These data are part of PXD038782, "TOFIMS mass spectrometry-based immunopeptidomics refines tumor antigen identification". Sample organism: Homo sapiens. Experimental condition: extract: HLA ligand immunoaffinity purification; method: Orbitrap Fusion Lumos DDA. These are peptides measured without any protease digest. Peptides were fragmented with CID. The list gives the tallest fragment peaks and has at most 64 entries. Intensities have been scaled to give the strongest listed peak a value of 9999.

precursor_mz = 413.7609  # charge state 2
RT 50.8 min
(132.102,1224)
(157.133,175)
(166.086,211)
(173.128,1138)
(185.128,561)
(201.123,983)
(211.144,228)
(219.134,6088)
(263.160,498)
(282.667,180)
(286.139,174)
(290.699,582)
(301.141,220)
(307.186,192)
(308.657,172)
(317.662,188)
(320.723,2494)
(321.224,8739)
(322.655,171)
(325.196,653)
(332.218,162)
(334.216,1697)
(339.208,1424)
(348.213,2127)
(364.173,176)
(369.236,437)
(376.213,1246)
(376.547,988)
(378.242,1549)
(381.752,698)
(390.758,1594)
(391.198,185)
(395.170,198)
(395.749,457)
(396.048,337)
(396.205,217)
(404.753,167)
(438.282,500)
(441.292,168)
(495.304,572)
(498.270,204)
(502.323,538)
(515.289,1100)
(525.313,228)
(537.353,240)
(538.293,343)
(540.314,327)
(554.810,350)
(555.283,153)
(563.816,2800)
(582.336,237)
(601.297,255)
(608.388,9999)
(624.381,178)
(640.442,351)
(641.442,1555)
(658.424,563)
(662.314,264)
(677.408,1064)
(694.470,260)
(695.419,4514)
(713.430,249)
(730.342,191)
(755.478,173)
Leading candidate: APRLGISL [very strong]
Monoisotopic mass: 825.5072 Da | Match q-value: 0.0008 | From protein: Cytoplasmic tRNA 2-thiolation protein 1 (CTU1, Q7Z7A3) | Taxon: Homo sapiens | Order not shown by the fragments: none
Peak annotations: 608.388 (b6), 219.134 (y2), 695.419 (b7), 348.213 (b7++), 378.242 (y7++), 339.208 (b7-H2O++), 132.102 (y1), 677.408 (b7-H2O), 201.123 (y2-H2O), 325.196 (b3), 495.304 (b5), 658.424 (y6), 502.323 (y5), 438.282 (b4), 369.236 (y7-H2O++), 537.353 (int. PRLGI), 307.186 (b3-H2O), 624.381 (int. PRLGIS), 755.478 (y7), 404.753 (parent-H2O++), 332.218 (y3)